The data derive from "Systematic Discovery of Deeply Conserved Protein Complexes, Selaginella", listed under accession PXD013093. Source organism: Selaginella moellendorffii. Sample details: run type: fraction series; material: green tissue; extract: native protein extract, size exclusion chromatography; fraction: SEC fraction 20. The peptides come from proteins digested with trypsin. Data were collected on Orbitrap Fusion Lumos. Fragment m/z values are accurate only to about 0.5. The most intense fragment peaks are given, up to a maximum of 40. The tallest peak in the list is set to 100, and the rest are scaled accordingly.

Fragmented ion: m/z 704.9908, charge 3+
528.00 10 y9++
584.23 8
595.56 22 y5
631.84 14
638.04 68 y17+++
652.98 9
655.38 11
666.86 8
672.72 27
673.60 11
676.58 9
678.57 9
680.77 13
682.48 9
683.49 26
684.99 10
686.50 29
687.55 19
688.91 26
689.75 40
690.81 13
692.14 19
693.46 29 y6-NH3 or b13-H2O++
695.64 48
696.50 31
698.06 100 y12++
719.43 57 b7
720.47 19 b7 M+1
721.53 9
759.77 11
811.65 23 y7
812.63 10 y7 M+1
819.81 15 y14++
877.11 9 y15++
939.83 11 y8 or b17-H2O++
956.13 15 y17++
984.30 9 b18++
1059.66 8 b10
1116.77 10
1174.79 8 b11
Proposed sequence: SN(deam)GTDKDPNEDKTDYTIAK
ID confidence: 0.85
Alternative assignments: something else, 0.15
Modified residues: deamidation on N2
Theoretical neutral mass: 2111.9495 Da
Precursor error: +0.5 ppm
Bonds covered: 9 of 18
Neutral mass: 2111.951 Da